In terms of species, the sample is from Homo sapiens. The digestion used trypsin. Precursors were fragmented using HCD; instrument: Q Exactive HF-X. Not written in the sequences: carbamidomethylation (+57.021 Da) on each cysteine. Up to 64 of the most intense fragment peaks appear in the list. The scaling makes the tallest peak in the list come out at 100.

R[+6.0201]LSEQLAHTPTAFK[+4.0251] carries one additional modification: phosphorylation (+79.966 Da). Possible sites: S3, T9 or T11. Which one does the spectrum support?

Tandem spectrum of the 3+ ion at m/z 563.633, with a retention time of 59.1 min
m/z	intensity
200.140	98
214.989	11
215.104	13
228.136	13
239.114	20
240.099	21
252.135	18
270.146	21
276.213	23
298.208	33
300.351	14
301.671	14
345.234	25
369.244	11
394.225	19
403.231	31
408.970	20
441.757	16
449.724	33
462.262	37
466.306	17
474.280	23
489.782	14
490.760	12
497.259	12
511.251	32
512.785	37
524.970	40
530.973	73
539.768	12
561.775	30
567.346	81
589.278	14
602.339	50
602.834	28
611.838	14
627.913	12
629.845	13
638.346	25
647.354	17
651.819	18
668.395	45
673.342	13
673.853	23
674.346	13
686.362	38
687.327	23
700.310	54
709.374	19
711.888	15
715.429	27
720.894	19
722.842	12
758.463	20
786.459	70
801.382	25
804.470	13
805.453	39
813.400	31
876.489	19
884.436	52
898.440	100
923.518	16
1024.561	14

A fit to y6 at 668.395, b5 at 700.310 and b7 at 884.436 is obtained with S3 and not with T9. A modification at S3 accounts for y5 at 567.346, b5 at 700.310 and b7 at 884.436, whereas one at T11 does not. The modified site is S3, giving R[+6.0201]LS[+79.9663]EQLAHTPTAFK[+4.0251].

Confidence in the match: 99%
Peak identities: 239.11 [int HT] | 252.14 [int PTA-H2O] | 270.15 [int PTA] | 276.21 [b2] | 298.21 [y2] | 301.67 [b5-H3PO4++] | 345.23 [b3-H3PO4] | 369.24 [y3] | 394.23 [y7-H2O++] | 403.23 [y7++] | 462.26 [b8-H3PO4++] | 474.28 [b4-H3PO4] | 511.25 [b8++] | 512.79 [b9-H3PO4++] | 530.97 [prec-H3PO4+++] | 561.78 [b9++] | 567.35 [y5] | 602.34 [b5-H3PO4] | 611.84 [b11-H3PO4++] | 647.35 [b12-H3PO4++] | 651.82 [b11-H2O++] | 668.40 [y6] | 700.31 [b5] | 720.89 [b13-H3PO4++] | 786.46 [b7-H3PO4] | 805.45 [y7] | 813.40 [b6] | 876.49 [y8] | 884.44 [b7] | 923.52 [b8-H3PO4] | 1024.56 [b9-H3PO4]